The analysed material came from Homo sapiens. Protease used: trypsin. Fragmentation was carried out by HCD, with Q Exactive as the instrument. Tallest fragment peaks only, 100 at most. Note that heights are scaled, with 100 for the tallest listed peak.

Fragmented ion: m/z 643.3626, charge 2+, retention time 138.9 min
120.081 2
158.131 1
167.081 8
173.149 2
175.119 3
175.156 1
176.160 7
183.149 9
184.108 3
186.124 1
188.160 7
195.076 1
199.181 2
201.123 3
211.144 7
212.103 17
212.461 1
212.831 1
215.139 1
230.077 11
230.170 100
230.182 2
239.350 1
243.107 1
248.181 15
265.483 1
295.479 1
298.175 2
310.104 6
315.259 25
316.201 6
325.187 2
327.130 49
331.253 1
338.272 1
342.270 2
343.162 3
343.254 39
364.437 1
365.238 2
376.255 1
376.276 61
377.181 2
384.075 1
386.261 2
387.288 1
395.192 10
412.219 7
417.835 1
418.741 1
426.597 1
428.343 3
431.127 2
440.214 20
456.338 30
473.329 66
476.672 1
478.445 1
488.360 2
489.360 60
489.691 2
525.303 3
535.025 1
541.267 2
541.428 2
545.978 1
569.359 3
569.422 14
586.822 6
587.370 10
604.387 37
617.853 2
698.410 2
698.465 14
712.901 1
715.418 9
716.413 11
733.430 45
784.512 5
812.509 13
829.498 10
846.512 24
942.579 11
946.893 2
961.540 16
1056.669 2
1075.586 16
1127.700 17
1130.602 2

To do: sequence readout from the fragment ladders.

Precursor at m/z 643.3626 and 2+, hence neutral mass 1284.711 Da.

From a start of water plus a proton (19.018), the y ions read from the C-terminal end:
y1 376.276: +357.258 = K(+229.16)
y2 489.360: +113.084 = L/I
y3 604.387: +115.027 = D
y4 733.430: +129.043 = E
y5 846.512: +113.082 = L/I
y6 961.540: +115.028 = D
y7 1075.586: +114.046 = N
Whole peptide (MH+) minus the last y ion: 210.13 = possibly L/I + P (order not shown)

Stepping through the b ions from the N-terminus, beginning from a proton (1.007):
b2 211.144: +210.137 = possibly L/I + P (order not shown)
b3 325.187: +114.043 = N
b4 440.214: +115.027 = D

So far the sequence reads <gap 210.137>NDLEDLK[+229.1629], with masses in place of the unread parts. L is written for L/I.

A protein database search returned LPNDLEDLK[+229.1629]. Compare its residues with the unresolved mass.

210.137: LP, 210.137 by calculation
Its calculated mass is 1284.713 Da, and the precursor gives 1284.711.

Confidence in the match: 99%
Matched peaks:
230.170,tag ion
376.276,y1+
489.360,y2+
327.130,int PND
733.430,y4+
604.387,y3+
846.512,y5+
440.214,b4+
1075.586,y7+
961.540,y6+
715.418,y4-H2O+
183.149,a2+
211.144,b2+
412.219,a4+
586.822,y8++
343.162,int NDL
325.187,b3+